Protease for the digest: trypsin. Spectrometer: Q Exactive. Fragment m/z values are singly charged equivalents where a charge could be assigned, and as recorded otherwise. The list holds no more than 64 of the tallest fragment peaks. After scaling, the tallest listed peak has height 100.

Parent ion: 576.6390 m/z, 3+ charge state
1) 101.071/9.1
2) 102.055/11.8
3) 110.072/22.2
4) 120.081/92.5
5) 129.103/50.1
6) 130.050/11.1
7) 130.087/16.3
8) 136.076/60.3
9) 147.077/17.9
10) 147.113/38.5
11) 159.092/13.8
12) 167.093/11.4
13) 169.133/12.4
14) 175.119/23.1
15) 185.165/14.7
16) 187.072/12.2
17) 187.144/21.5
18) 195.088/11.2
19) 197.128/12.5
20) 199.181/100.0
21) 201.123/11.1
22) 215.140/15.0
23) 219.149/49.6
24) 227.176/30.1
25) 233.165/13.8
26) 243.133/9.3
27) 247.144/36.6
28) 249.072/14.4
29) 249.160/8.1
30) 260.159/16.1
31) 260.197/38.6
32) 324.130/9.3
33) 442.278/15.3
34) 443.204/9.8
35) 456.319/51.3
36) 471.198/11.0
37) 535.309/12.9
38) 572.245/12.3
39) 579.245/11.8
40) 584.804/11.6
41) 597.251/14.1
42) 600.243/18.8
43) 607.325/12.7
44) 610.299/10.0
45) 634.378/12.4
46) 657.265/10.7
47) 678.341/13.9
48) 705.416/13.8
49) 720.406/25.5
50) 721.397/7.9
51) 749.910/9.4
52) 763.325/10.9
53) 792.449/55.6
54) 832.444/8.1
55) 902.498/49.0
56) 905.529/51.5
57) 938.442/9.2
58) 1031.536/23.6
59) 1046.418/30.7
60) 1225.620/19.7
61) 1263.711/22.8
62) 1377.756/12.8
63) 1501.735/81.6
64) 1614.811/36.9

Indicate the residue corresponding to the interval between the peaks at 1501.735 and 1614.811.
The gap amounts to 113.076; the matching residue is leucine or isoleucine (L/I) at residue mass 113.084.

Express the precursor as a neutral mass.
By the relation M = (m/z − 1.00728) × 3, M is 1726.895 Da.

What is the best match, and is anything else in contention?
1) ILFEGHEGPYEPVLK (prob. 99%)

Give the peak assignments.
- E immonium, 102.055
- H immonium, 110.072
- F immonium, 120.081
- y1-18, 129.103
- y1-17, 130.087
- Y immonium, 136.076
- y1, 147.113
- internal-GH-28, 167.093
- internal-PV-28, 169.133
- internal-EG, 187.072
- internal-GH, 195.088
- internal-PV, 197.128
- a2, 199.181
- b2, 227.176
- y2, 260.197
- internal-EGH, 324.130
- y4, 456.319
- internal-FEGH, 471.198
- y10(2+), 584.804
- y8, 902.498
- y9, 1031.536
- y11, 1225.620
- y13, 1501.735
- y14, 1614.811

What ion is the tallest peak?
m/z 199.181 is a2: the first 2 residues (IL), charge 1+, minus CO.

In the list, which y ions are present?
y1, y2, y4, y8, y9, y10, y11, y13 and y14.